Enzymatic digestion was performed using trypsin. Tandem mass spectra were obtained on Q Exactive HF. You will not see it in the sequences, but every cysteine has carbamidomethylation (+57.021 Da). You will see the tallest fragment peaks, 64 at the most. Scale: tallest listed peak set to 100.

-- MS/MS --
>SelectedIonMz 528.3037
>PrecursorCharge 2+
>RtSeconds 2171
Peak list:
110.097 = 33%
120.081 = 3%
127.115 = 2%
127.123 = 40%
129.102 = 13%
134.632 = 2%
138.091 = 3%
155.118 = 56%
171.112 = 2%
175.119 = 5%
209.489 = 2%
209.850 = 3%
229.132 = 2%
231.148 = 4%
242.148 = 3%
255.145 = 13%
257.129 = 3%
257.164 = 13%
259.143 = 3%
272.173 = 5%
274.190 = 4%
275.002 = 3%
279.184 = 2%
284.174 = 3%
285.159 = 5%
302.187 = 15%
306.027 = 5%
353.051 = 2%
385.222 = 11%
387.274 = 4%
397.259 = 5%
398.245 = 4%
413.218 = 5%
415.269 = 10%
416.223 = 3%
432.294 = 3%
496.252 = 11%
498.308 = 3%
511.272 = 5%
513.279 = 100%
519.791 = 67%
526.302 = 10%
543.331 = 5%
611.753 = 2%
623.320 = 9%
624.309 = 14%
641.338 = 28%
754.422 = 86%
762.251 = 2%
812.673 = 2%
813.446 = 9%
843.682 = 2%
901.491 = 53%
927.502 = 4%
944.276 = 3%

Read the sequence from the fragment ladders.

The precursor at m/z 528.3037 with charge 2+ has a neutral mass of 1054.593 Da.

The y ions, taken from the C-terminus, build up from water plus a proton (19.018):
y1 175.119: +156.101 = R
y2 272.173: +97.054 = P
y4 416.223: +144.050 = possibly G + S
y5 513.279: +97.056 = P
y6 641.338: +128.059 = Q
y7 754.422: +113.084 = L/I
y8 901.491: +147.069 = F
Delta (MH+ - last y): 154.11 = K with the terminal +26.02

b fragments, read from the N-terminus, starting with one proton (1.007):
b1 155.118: +154.111 = K with the terminal +26.02
b2 302.187: +147.069 = F
b3 415.269: +113.082 = L/I
b4 543.331: +128.062 = Q

Putting the steps together: (+26)-KFLQP<gap 144.050>PR. This is not a full sequence. I and L are not distinguished.

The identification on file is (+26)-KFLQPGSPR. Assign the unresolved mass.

The gap of 144.050 is GS, calculated 144.053.
Its calculated mass is 1054.592 Da, and the precursor gives 1054.593.

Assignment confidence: 0.90
Assigned peaks: 120.081 [imm. F], 127.123 [a1], 155.118 [b1], 175.119 [y1], 242.148 [int. LQ], 255.145 [y2-NH3], 272.173 [y2], 274.190 [a2], 284.174 [b2-H2O], 285.159 [b2-NH3], 302.187 [b2], 387.274 [a3], 397.259 [b3-H2O], 398.245 [b3-NH3], 415.269 [b3], 416.223 [y4], 496.252 [y5-NH3], 513.279 [y5], 519.791 [parent-NH3(2+)], 526.302 [b4-NH3], 543.331 [b4], 624.309 [y6-NH3], 641.338 [y6], 754.422 [y7], 901.491 [y8]